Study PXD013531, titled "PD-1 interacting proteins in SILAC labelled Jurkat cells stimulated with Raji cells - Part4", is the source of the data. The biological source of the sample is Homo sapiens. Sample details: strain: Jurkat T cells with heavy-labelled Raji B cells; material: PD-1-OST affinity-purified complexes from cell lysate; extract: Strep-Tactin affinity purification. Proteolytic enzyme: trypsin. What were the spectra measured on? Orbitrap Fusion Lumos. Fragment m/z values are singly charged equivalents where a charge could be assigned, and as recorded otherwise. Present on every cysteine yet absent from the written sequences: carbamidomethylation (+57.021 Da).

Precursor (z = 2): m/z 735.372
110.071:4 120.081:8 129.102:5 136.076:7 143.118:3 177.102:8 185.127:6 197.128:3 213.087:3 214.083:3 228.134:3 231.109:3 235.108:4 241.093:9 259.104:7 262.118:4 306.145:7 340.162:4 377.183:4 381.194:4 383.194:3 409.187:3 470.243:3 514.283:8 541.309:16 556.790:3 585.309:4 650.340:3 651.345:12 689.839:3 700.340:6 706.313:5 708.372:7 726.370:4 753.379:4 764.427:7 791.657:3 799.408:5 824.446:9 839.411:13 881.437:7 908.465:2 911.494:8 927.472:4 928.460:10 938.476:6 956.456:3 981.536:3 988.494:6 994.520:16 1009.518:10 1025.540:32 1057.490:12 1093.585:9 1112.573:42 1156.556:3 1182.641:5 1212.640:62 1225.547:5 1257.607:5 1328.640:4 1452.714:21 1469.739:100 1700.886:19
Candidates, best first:
1) AFSQSANLTVHER[Label:13C(6)15N(4)]: 0.45
Measured neutral mass: 1468.729 Da
Identified fragments: 1469.739 precursor | 651.345 y5 | 120.081 immonium F | 764.427 y6 | 306.145 b3 | 185.127 y1 | 706.313 b7 | 726.370 precursor-H2O 2+ | 110.071 immonium H